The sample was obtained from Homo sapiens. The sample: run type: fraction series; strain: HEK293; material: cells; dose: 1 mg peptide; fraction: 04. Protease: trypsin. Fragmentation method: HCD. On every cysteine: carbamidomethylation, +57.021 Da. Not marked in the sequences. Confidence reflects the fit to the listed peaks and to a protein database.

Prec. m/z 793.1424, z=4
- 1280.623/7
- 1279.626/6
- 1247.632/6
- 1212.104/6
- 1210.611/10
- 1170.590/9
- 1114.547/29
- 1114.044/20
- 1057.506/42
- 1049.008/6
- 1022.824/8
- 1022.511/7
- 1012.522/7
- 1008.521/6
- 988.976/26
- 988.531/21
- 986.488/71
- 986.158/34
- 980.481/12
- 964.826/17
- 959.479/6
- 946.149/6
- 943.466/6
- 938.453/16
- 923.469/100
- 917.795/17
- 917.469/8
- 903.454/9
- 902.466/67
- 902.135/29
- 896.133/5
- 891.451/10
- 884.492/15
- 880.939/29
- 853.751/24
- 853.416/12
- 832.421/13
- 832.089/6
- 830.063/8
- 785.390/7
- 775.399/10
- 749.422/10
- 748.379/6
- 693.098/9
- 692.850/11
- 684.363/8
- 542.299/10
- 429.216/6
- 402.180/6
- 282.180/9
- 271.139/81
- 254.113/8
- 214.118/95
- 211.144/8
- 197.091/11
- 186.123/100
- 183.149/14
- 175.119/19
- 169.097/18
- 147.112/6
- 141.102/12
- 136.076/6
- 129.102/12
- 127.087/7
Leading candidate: NVGMPIAM[Oxidation]LLHTDGAHERPGGDATVTISHR
Reliability: 0.90
Elemental formula: C133H217N43O43S2
Mass error: -4.8 ppm
Intensity explained: 69%
Precursor neutral mass: 3168.540 Da
Stretches of unproven order: N1-V2, P5-I6, A7-M8, L10-H11, G14-H16, E17-R18, P19-G20, G21-D22, A23-H29
Ions assigned: 175.119 [y1]; 884.492 [y8]; 1210.611 [y12]; 748.379 [y14++]; 880.939 [y17++]; 938.453 [y18++]; 988.976 [y19++]; 1114.044 [y21++]; 1170.590 [y22++]; 1279.626 [y24++]; 853.416 [y24+++]; 923.469 [y26+++]; 986.158 [y28+++]; 214.118 [b2]; 271.139 [b3]; 402.180 [b4]; 943.466 [b9]; 980.481 [b18++]; 1057.506 [b20++]; 1247.632 [y24-CH4SO++]; 197.091 [b2-NH3]; 254.113 [b3-NH3]; 1049.008 [b20-NH3++]; 186.123 [a2]; 183.149 [internal PI-CO]; 211.144 [internal PI]; 282.180 [internal PIA]; 429.216 [internal PIAM[Oxidation]]; 542.299 [internal PIAM[Oxidation]L]; 853.751 [y24+++ isotope]; 986.488 [y28+++ isotope]; 1114.547 [y21++ isotope]